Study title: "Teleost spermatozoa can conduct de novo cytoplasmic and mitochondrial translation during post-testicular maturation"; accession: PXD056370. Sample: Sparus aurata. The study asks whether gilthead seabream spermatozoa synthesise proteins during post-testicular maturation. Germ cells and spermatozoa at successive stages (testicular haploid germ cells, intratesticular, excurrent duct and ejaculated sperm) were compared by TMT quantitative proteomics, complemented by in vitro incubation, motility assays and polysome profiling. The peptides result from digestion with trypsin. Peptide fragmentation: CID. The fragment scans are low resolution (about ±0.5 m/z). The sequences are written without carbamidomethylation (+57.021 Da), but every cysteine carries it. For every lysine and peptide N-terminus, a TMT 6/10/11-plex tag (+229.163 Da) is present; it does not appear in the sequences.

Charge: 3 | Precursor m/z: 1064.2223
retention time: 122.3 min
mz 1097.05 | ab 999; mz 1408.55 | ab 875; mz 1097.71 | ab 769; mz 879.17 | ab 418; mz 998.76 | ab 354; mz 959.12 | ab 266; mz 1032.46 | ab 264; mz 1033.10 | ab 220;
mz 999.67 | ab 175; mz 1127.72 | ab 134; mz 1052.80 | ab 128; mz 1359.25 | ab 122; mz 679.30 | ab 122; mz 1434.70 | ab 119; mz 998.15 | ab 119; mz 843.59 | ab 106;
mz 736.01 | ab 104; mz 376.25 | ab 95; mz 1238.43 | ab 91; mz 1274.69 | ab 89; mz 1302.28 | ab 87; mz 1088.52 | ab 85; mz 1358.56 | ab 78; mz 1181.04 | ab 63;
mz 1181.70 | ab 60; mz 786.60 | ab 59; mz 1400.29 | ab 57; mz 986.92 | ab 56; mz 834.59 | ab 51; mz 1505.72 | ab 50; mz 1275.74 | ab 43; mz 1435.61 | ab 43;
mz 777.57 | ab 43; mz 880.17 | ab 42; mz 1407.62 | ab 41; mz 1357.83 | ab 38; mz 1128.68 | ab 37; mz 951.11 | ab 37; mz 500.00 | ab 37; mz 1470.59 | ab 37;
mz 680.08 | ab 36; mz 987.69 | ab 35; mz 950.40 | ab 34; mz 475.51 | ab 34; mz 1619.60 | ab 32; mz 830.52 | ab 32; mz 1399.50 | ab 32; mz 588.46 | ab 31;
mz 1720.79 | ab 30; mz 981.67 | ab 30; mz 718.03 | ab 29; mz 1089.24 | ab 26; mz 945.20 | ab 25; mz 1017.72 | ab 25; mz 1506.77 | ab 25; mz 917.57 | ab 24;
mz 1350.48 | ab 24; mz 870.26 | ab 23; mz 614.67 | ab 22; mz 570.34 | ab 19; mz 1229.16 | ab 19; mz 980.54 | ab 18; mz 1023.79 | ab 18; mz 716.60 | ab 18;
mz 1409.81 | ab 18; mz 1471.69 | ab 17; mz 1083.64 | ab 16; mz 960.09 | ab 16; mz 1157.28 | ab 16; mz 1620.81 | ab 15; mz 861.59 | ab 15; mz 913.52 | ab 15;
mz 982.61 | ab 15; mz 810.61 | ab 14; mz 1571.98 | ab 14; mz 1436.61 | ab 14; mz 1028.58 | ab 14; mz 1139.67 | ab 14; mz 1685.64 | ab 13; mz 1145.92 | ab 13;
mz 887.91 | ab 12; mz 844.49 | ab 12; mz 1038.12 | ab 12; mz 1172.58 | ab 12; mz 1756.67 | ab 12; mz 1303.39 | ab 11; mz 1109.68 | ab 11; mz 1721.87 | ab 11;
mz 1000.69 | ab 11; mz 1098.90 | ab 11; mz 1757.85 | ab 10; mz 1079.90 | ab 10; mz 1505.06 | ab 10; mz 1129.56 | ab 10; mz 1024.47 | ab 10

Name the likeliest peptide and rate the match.
1) AYHEQLSVAEITNACFEPANQLVK | very high, 99%

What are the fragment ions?
y1 at 376.25; y2 at 475.51; y7^2 at 500.00; y3 at 588.46; b10^2 at 679.30; y10^2 at 718.03; b11^2 at 736.01; b12-H2O^2 at 777.57; b12^2 at 786.60; y5 at 830.52; b13-H2O^2 at 834.59; b13^2 at 843.59; b14^2 at 879.17; y14^2 at 917.57; b15^2 at 959.12; y7-NH3 at 981.67; y7-NH3 M+1 at 982.61; y7 at 998.76; y7 M+1 at 999.67; y16^2 at 1017.72; b16^2 at 1032.46; b17^2 at 1097.05; y8 at 1127.72; y8 M+1 at 1128.68; b19^2 at 1181.04; b20^2 at 1238.43; y9 at 1274.69; y9 M+1 at 1275.74; b21^2 at 1302.28; b10 at 1357.83; b22^2 at 1358.56; b23^2 at 1408.55; y10 at 1434.70; y10 M+1 at 1435.61; b11 at 1470.59; b11 M+1 at 1471.69; y11 at 1505.72; y11 M+1 at 1506.77; y13 at 1720.79; y13 M+1 at 1721.87

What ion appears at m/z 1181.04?
That peak, m/z 1181.04, is b19^2: the first 19 residues (AYHEQLSVAEITNACFEPA), charge 2+.